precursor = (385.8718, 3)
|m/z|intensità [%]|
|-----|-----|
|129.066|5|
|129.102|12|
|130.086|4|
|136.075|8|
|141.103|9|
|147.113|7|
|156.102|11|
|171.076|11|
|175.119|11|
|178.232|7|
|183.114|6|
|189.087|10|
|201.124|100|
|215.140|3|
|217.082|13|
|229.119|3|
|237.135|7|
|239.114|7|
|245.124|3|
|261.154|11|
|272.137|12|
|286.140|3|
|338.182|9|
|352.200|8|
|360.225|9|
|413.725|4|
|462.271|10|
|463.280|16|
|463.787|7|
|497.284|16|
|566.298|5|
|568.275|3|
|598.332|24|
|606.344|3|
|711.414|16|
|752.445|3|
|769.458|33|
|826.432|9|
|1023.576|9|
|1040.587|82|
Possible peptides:
* DITDITHVNK, 0.99
Modified residues: none; Calculated mass: 1154.5932 Da; Bonds covered: 8 of 9; Organism: Trichoplusia ni
Ions assigned: y1-H2O 129.10; y1-NH3 130.09; y1 147.11; int. TD-CO 189.09; a2 201.12; int. IT 215.14; int. TD 217.08; b2 229.12; int. HV 237.14; int. TH 239.11; y2 261.15; int. THV 338.18; int. ITH 352.20; y3 360.23; y7²⁺ 413.73; y4 497.28; y5 598.33; y6 711.41

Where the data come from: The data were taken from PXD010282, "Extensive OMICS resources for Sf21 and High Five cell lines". The study covers Spodoptera frugiperda and Trichoplusia ni. The sample: strain: High Five; material: cells; extract: tryptic peptides, high pH reversed-phase prefractionated; method: MaxQuant Andromeda peak list, HCD FTMS. Enzyme: trypsin. Peaks come from MaxQuant's processed lists, in which most multiply charged fragments are given as 1+.